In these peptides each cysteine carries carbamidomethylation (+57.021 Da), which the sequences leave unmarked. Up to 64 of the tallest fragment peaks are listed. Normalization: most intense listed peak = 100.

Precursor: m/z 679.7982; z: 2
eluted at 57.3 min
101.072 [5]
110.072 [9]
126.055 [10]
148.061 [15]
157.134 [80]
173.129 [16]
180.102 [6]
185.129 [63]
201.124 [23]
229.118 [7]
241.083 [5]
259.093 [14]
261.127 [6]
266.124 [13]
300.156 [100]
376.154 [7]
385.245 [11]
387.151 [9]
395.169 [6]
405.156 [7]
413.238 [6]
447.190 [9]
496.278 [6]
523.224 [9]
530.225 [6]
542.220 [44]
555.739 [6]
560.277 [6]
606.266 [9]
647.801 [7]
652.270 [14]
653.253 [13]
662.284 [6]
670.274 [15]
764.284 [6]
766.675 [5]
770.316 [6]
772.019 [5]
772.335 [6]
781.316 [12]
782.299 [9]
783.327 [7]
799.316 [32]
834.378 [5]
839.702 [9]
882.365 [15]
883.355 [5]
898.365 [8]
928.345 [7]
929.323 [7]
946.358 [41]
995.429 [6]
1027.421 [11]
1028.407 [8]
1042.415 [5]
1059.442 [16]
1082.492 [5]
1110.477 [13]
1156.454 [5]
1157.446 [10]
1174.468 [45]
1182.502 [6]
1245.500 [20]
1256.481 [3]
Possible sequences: {"LADLM(ox)EQHQEE": 0.99}
Theoretical neutral mass: 1357.5820 Da; Share of listed intensity explained: 81%; Source protein: Cytosolic 10-formyltetrahydrofolate dehydrogenase (ALDH1L1, O75891); Location: 492-502
Interpreted peaks: immonium Q at 101.072 | immonium H at 110.072 | y1+ at 148.061 | a2+ at 157.134 | b2+ at 185.129 | int(DL-CO) at 201.124 | int(DL) at 229.118 | y2-H2O+ at 259.093 | int(LM(ox)) at 261.127 | int(QH) at 266.124 | b3+ at 300.156 | int(DLM(ox)) at 376.154 | a4+ at 385.245 | y3-H2O+ at 387.151 | int(EQH) at 395.169 | y3+ at 405.156 | b4+ at 413.238 | int(ADLM(ox)) at 447.190 | b5-CH4SO+ at 496.278 | int(EQHQ) at 523.224 | y8++ at 530.225 | y4+ at 542.220 | b5+ at 560.277 | b10++ at 606.266 | parent-CH4SO++ at 647.801 | y5-H2O+ at 652.270 | y5-NH3+ at 653.253 | y5+ at 670.274 | y6-H2O+ at 781.316 | y6-NH3+ at 782.299 | y6+ at 799.316 | y7-H2O+ at 928.345 | y7-NH3+ at 929.323 | y7+ at 946.358 | y8-NH3+ at 1042.415 | y8+ at 1059.442 | b9+ at 1082.492 | y9-H2O+ at 1156.454 | y9-NH3+ at 1157.446 | y9+ at 1174.468 | y10+ at 1245.500

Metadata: Sample from Homo sapiens. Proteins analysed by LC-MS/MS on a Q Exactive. Experimental condition: method: Q Exactive, LC-MS/MS. Note that fragmentation was by HCD.